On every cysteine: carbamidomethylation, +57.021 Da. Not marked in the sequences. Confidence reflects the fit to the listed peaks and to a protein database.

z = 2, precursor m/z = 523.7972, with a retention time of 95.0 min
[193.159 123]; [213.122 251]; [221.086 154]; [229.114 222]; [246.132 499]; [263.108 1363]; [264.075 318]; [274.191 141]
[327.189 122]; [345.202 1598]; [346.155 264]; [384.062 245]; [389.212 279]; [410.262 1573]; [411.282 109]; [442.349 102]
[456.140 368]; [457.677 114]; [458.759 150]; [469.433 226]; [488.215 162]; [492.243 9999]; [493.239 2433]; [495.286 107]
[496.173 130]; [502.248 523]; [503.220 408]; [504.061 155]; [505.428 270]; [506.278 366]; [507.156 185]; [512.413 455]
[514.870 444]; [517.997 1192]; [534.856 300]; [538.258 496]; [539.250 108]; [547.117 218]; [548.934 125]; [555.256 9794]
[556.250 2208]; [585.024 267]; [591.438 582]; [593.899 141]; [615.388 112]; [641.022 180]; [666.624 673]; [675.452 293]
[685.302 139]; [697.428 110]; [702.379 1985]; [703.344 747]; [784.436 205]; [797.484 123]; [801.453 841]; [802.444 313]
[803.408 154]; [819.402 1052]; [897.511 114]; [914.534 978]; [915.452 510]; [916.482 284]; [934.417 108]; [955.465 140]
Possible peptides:
* LDNLVFVIN | likely
Precursor neutral mass: 1045.580 Da
Peak assignments:
mz,ion
229.114,b2
345.202,y3
702.379,b6
784.436,b7-NH3
801.453,b7
802.444,b7 13C
897.511,b8-NH3
914.534,b8
916.482,y8-NH3

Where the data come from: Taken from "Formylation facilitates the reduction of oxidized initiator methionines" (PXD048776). The sample material stems from Escherichia coli. The sample: method: C18 nanoLC, Orbitrap Fusion Lumos, positive mode, DDA CID. The protease used was trypsin. Fragmentation by CID.